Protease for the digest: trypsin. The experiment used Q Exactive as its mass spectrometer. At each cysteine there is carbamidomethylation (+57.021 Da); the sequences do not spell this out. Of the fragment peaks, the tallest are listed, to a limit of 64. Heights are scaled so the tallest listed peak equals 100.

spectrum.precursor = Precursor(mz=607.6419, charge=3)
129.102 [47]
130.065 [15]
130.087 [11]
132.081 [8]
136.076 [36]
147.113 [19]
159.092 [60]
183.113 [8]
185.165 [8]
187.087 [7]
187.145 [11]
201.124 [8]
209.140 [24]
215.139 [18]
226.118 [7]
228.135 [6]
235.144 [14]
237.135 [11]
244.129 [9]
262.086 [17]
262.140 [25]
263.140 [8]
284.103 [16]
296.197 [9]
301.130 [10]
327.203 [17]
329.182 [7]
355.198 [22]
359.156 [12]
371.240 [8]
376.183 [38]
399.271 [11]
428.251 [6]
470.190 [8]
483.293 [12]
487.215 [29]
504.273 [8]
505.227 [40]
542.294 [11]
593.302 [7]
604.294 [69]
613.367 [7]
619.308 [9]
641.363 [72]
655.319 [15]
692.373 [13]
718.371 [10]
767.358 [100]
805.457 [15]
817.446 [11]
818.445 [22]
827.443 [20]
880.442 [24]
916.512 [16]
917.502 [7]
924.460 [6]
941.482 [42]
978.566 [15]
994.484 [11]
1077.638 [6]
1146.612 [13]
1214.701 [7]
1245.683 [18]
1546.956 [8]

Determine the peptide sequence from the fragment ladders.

The precursor ion at m/z 607.6419 carries charge 3+, so its neutral mass is 1819.904 Da.

The y ions, taken from the C-terminus, build up from water plus a proton (19.018):
y1 147.113: +128.095 = K
y2 262.140: +115.027 = D
y3 376.183: +114.043 = N
y4 505.227: +129.044 = E
y5 604.294: +99.067 = V
y6 767.358: +163.064 = Y
y7 880.442: +113.084 = L/I
y8 994.484: +114.042 = N
Mass difference, last y ion to MH+: 826.43 = a gap, not read here

Series: b; read from: N-terminus; start: a proton (1.007):
b(n) 542.294: +541.287 = a gap, not read here
b(n) 641.363: +99.069 = V
b(n) 827.443: +186.080 = W
b(n) 941.482: +114.039 = N

The steps fix (541.287 Da)VWNLYVENDK, where a mass stands for residues that they leave open. L = Leu or Ile.

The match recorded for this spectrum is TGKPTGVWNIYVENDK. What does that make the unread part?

- TGKPTG: calculated 541.286, observed 541.287
Calculated mass 1819.910 Da; observed 1819.904 Da.

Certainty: 0.99
Assigned peaks: 147.11 (y_1 +K), 262.14 (y_2 +D), 376.18 (y_3 +N), 505.23 (y_4 +E), 604.29 (y_5 +V), 767.36 (y_6 +Y), 880.44 (y_7 +I), 994.48 (y_8 +N), 542.29 (b_6), 641.36 (b_7 +V), 827.44 (b_8 +W), 941.48 (b_9 +N), 129.10 (y_1-H2O), 130.09 (y_1-NH3), 244.13 (y_2-H2O), 359.16 (y_3-NH3), 487.22 (y_4-H2O), 263.14 (b_6-NH3^2), 924.46 (b_9-NH3), 613.37 (a_7), 228.14 (internal NI), 301.13 (internal WN), 327.20 (internal KPT), 355.20 (internal PTGV), 655.32 (internal PTGVWN), 136.08 (imm. Y), 159.09 (imm. W)
Likely also present: TCVTLVTQVVVDKNDK, 3+, precursor 606.99. Ions: 262.09 (b_2), 619.31 (y_5), 718.37 (y_6), 817.45 (y_7), 916.51 (y_8)